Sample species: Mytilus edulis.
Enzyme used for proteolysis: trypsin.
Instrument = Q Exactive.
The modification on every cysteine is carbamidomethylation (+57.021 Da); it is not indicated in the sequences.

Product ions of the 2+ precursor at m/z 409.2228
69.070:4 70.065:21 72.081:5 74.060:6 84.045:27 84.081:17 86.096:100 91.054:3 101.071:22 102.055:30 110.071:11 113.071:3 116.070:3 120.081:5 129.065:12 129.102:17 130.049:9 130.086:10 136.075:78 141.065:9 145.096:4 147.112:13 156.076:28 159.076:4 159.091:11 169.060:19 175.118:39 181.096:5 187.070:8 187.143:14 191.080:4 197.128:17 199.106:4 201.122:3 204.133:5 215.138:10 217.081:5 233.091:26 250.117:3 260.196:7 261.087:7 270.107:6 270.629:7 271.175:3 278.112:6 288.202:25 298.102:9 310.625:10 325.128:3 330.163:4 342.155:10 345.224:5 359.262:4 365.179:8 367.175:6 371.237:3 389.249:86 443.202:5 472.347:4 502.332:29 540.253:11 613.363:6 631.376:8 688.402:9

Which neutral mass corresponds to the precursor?
The calculation (m/z − 1.00728) × 2 returns 816.431 Da.

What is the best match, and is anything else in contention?
EGEITIR
Assignment confidence: high, 99%

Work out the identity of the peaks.
86.096  immonium L/I
389.249  y3
175.118  y1
102.055  a1
502.332  y4
84.045  immonium E-H2O
288.202  y2
169.060  b2-H2O
197.128  int(IT-H2O)
187.143  int(IT-CO)
215.138  int(IT)
298.102  b3-H2O
688.402  y6
631.376  y5
187.070  b2
74.060  immonium T
613.363  y5-H2O
159.076  a2
271.175  y2-NH3
371.237  y3-H2O

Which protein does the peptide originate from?
IRS-type PTB domain-containing protein (MEDL_20991, A0A8S3RBD9), residues 10 to 16; it is shared, with other genes numbering 1.

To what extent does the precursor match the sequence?
Referenced to the computed m/z of 409.2243, the error is -3.8 ppm.